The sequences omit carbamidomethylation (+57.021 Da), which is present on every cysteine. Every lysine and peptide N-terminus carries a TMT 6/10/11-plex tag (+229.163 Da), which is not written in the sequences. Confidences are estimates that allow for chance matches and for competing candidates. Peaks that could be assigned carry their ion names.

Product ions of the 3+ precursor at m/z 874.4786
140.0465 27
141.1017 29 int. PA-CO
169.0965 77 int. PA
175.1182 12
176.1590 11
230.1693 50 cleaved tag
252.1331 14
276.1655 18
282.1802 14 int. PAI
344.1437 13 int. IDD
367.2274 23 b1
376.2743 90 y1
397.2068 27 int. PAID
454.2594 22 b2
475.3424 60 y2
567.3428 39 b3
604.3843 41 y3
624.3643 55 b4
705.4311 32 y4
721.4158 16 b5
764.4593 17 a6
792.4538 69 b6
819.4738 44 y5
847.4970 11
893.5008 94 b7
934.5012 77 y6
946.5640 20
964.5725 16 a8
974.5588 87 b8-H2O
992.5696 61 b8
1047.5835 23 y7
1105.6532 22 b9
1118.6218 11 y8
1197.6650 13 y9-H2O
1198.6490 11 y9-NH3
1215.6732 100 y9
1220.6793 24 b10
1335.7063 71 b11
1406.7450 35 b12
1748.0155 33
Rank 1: HSLGPATVIDDAPAIDNTEVK 99%
Calculated monoisotopic mass: 2620.4114 Da
Matched intensity: 90%
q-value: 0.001
From protein: transketolase (NEMVEDRAFT_v1g162417, A7RT86)
Protein's organism: Nematostella vectensis

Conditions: Source species: Nematostella vectensis. The peptides result from digestion with trypsin. Analysis was carried out on Q Exactive.